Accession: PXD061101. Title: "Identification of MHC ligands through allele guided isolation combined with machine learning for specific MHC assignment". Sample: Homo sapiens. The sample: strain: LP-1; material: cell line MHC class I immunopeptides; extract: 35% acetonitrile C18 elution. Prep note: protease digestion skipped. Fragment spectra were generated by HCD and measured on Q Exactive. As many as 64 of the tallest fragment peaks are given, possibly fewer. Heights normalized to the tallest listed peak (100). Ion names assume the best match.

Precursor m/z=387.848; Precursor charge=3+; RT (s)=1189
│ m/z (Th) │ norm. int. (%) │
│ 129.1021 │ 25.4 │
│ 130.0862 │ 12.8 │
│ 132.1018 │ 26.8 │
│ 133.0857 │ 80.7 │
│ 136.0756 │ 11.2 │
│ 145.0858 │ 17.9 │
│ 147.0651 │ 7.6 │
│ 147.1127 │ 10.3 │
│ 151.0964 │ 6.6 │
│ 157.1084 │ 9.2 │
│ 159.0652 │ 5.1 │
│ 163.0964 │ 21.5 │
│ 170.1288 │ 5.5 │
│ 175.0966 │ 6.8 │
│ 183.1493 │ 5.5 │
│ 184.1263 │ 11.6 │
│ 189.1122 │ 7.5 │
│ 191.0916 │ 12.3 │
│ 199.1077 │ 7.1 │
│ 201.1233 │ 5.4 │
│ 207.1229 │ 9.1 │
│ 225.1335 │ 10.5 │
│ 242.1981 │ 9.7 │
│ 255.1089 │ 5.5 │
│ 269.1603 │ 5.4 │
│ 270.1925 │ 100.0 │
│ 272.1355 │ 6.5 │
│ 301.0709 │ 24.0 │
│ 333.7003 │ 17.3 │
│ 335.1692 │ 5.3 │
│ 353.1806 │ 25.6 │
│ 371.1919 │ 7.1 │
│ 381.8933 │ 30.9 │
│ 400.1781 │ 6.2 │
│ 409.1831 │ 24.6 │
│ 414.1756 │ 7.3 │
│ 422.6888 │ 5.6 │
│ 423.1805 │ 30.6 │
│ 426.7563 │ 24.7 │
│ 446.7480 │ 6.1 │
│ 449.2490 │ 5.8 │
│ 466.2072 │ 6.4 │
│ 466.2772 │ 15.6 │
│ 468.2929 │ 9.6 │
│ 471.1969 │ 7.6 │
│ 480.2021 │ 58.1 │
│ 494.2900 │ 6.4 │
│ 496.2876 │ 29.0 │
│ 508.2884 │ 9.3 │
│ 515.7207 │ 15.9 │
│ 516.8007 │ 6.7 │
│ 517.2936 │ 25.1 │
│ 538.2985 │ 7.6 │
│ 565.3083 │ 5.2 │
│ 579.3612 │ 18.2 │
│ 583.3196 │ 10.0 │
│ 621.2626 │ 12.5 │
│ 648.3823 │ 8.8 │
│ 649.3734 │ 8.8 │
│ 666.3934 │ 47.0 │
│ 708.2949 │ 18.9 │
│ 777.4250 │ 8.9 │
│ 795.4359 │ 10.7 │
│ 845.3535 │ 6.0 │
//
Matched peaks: 132.10 y1+, 272.14 b2+, 621.26 b5+, 708.29 b6+, 845.35 b7+, 423.18 b7++, 480.20 b8++, 515.72 b9++, 255.11 b2-NH3+, 414.18 b7-H2O++, 471.20 b8-H2O++
Leading candidate: DRFSDSHNAL
Est. probability: 0.99
PTMs: none
Molecular formula: C48H72N16O18
Cleavages seen: 6 of 9
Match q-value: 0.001
Precursor neutral mass: 1160.522 Da
Residues the ladder does not order: D1-R2, F3-D5
Further peaks fit a co-eluting peptide: RLPESLRYK/3 at m/z 387.90, with 147.11 y1+, 270.19 b2+, 466.28 y3+, 496.29 b4+, 579.36 y4+, 583.32 b5+, 666.39 y5+, 795.44 y6+